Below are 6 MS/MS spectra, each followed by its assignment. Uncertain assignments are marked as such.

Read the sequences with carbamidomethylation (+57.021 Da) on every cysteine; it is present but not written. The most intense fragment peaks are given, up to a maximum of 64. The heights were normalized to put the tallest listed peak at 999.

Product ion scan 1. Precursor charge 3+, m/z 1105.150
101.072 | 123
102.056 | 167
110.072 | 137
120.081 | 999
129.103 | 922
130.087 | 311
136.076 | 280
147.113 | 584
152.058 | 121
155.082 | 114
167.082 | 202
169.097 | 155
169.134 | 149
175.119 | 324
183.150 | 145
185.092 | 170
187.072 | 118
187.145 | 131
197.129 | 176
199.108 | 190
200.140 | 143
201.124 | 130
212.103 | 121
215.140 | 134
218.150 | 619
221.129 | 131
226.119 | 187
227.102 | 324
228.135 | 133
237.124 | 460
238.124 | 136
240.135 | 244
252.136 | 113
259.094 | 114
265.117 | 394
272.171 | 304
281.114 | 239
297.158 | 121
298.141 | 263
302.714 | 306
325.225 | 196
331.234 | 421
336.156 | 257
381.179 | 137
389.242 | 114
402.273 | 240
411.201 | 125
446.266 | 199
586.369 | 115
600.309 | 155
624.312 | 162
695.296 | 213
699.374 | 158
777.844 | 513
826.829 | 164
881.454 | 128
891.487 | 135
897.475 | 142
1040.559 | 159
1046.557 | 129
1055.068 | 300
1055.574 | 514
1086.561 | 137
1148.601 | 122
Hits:
1. GGAS[Phospho]GVGGVAATPEASSINGGGEES[Phospho]YNDFLAIAK (20%)
2. GGASGVGGVAAT[Phospho]PEASSINGGGEES[Phospho]YNDFLAIAK (15%)
3. GGAS[Phospho]GVGGVAAT[Phospho]PEASSINGGGEESYNDFLAIAK (10%)
4. none of these (55%)
The site of the modification is ambiguous.
Measured neutral mass: 3312.428 Da
Fragment annotation, taking the likeliest candidate:
ion	m/z
y1	147.113
y2	218.150
y3	331.234
y4	402.273
y8	891.487
y1-H2O	129.103
y1-NH3	130.087
y2-H2O	200.140
y2-NH3	201.124
b6-H3PO4	411.201
b9-H3PO4	624.312
internal GVA	228.135
internal PEA	298.141
immonium E	102.056
immonium F	120.081
immonium Y	136.076

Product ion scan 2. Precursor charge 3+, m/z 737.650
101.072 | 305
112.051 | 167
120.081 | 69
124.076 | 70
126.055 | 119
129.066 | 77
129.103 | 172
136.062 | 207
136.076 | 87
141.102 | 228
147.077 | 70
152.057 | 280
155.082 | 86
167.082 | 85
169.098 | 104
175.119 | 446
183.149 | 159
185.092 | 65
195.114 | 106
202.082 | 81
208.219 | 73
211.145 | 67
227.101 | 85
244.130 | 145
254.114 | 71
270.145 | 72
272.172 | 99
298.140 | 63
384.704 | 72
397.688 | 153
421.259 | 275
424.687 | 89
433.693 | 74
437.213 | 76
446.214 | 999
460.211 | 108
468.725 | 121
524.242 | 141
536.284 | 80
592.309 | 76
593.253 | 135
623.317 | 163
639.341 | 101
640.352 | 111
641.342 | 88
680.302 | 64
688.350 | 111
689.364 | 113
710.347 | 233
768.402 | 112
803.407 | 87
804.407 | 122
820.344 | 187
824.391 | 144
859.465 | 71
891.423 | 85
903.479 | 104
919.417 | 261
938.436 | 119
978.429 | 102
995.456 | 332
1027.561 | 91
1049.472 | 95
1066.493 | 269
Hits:
1. PPPEGDSAS[Phospho]VQAGNNSSDFVR (80%)
2. PPPEGDS[Phospho]ASVQAGNNSSDFVR (15%)
The site of the modification is ambiguous.
Protein's organism: Neurospora crassa | Measured neutral mass: 2209.928 Da
Fragment annotation, taking the likeliest candidate:
ion	m/z
y1	175.119
y3	421.259
y4	536.284
y5	623.317
y6	710.347
y7	824.391
y8	938.436
y9	995.456
y10	1066.493
b2	195.114
b6	593.253
y9-NH3	978.429
y10-NH3	1049.472
b9-H3PO4	820.344
b10-H3PO4	919.417
immonium Q	101.072
immonium F	120.081

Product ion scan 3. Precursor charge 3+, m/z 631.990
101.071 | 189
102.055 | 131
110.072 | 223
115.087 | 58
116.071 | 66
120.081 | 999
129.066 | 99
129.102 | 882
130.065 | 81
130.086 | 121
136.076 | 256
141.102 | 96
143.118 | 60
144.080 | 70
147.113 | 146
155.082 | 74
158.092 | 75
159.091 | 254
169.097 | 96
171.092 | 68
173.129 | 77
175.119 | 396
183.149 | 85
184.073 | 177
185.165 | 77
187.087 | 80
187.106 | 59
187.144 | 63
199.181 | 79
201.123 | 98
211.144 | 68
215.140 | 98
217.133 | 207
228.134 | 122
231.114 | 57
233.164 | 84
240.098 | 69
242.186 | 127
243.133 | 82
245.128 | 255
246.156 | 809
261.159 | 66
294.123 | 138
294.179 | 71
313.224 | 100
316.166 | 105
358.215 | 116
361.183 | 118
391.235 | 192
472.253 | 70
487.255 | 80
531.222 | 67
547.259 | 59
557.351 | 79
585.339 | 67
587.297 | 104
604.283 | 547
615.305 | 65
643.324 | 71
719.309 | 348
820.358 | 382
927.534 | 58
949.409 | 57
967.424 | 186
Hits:
1. LKAPFLEQFTDGWDAR (99%)
Modifications: none | Calculated mass: 1892.9421 Da | Protein's organism: Neurospora crassa | Measured neutral mass: 1892.948 Da | Residues whose order the peaks leave open: L1-K2, P4-Q8
Fragment annotation:
ion	m/z
y1	175.119
y2	246.156
y3	361.183
y4	547.259
y5	604.283
y6	719.309
y7	820.358
y8	967.424
b2	242.186
b3	313.224
b8	927.534
y1-NH3	158.092
y8-H2O	949.409
b7-H2O++	391.235
internal AP-CO	141.102
internal AP	169.097
internal LE-CO	215.140
internal PF-CO	217.133
internal FL-CO	233.164
internal LE	243.133
internal PF	245.128
internal FL	261.159
internal APF	316.166
internal PFL	358.215
internal PFLE	487.255
immonium Q	101.071
immonium E	102.055
immonium F	120.081
immonium W	159.091

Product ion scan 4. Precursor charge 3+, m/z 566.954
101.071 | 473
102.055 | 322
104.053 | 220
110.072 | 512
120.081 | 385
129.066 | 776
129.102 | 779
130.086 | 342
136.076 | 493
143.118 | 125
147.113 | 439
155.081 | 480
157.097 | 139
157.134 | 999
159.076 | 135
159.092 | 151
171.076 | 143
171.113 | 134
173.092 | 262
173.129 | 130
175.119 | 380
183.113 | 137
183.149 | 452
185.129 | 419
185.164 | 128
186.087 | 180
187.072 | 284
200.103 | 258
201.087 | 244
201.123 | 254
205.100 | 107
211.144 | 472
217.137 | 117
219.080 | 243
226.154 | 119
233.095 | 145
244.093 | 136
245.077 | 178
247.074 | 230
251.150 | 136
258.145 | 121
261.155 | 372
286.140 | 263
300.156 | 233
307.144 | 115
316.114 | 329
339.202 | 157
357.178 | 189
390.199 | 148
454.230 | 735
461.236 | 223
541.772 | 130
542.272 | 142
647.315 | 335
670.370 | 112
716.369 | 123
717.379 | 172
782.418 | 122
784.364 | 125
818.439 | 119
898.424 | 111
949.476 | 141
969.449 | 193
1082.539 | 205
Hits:
1. ALDMLSSQAHQLQEK (90%)
Modifications: none | Calculated mass: 1697.8407 Da | Protein's organism: Neurospora crassa | Measured neutral mass: 1697.840 Da | Residues whose order the peaks leave open: A1-L2, M4-A9, H10-E14
Fragment annotation:
ion	m/z
y1	147.113
y6	782.418
b2	185.129
b3	300.156
y1-H2O	129.102
y1-NH3	130.086
y2-H2O	258.145
a2	157.134
immonium Q	101.071
immonium E	102.055
immonium M	104.053
immonium H	110.072

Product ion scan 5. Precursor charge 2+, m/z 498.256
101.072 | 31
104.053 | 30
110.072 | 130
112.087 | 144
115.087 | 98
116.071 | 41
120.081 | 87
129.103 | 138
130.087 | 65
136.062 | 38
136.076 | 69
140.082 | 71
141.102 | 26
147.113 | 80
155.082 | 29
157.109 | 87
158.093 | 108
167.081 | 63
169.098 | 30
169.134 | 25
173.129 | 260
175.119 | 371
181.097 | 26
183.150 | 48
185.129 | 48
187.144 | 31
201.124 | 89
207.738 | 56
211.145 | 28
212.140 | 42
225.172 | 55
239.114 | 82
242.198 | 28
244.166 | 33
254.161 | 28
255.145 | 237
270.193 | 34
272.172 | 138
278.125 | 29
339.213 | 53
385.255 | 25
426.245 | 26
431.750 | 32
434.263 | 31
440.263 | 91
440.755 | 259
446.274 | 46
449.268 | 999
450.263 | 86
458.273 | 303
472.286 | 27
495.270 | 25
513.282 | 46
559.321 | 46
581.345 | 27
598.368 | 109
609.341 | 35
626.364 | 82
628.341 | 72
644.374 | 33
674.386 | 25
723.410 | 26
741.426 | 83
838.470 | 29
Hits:
1. RIS[Phospho]SSLPR (95%)
Modifications: phosphorylation on S3 | Calculated mass: 994.4961 Da | Protein's organism: Neurospora crassa | Measured neutral mass: 994.497 Da | Residues whose order the peaks leave open: R1-I2
Fragment annotation:
ion	m/z
y1	175.119
y2	272.172
y3	385.255
y4	472.286
y5	559.321
b2	270.193
y1-H2O	157.109
y1-NH3	158.093
y2-H2O	254.161
y2-NH3	255.145
y6-H3PO4	628.341
y7-H3PO4	741.426
b3-H3PO4	339.213
b4-H3PO4	426.245
b5-H3PO4	513.282
b6-H3PO4	626.364
b7-H3PO4	723.410
a2	242.198
prec-H3PO4++	449.268
internal SL-CO	173.129
internal LP-CO	183.150
internal SL	201.124
internal LP	211.145
immonium R-NH3	112.087

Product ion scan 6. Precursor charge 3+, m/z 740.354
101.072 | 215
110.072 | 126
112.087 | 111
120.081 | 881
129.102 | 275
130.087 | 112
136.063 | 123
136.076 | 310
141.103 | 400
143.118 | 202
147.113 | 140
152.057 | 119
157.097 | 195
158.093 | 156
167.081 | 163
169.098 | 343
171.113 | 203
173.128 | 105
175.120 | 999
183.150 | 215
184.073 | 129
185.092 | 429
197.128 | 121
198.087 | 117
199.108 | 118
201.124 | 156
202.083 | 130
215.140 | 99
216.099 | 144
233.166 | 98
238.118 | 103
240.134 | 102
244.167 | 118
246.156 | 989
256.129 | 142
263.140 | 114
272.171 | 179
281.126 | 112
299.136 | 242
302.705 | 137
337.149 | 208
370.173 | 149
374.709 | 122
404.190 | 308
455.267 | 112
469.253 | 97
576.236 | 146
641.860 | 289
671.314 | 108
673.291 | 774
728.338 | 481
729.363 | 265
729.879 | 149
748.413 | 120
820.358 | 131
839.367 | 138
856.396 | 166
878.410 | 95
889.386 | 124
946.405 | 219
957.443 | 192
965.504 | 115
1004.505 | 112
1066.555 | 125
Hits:
1. IPSRQPS[Phospho]LTTTTQGYFDAR (50%)
2. IPS[Phospho]RQPSLTTTTQGYFDAR (25%)
3. IPSRQPSLT[Phospho]TTTQGYFDAR (5%)
4. none of these (20%)
The site of the modification is ambiguous.
Protein's organism: Neurospora crassa | Measured neutral mass: 2218.040 Da
Fragment annotation, taking the likeliest candidate:
ion	m/z
y1	175.120
y2	246.156
y5	671.314
y6	728.338
y7	856.396
y8	957.443
y1-NH3	158.093
y7-NH3	839.367
y18-H3PO4++	1004.505
b7-H3PO4	748.413
b7-H3PO4++	374.709
a2	183.150
internal PSRQ	469.253
immonium Q	101.072
immonium R-NH3	112.087
immonium F	120.081
immonium Y	136.076

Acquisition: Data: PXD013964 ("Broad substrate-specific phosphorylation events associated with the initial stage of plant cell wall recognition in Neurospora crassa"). The biological material was derived from Neurospora crassa. Digested with trypsin. MS/MS acquired on Q Exactive.